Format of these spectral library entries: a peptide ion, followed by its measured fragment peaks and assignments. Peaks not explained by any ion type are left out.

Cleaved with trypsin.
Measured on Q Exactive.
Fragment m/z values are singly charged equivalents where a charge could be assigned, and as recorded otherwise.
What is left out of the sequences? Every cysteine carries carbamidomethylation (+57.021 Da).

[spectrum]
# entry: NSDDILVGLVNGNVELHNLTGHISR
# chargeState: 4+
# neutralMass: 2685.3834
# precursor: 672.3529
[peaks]
110.071, 405 immonium H
143.118, 301 GL-CO internal
171.112, 163 GL internal
172.071, 154 NG internal
174.087, 276 a2
175.119, 190 y1
185.165, 305 LV-CO internal
201.123, 245 IS internal
202.082, 320 b2
213.159, 174 LV internal
229.117, 169 DI internal
270.180, 297 LVG internal
318.092, 172 SDD internal
432.134, 318 b4
545.218, 181 b5
569.316, 238 y5
658.299, 188 b6
670.361, 434 y6
783.447, 260 y7
880.465, 151 y16++
897.483, 512 y8
965.520, 155 y18++
1034.546, 805 y9
1258.655, 166 y11-H2O
1276.667, 391 y11
1489.782, 168 y13
1546.807, 477 y14
1643.828, 346 y15-NH3
1660.845, 1000 y15
1742.889, 188 y16-NH3
1912.993, 234 y18-NH3
Confidence in the match: 0.99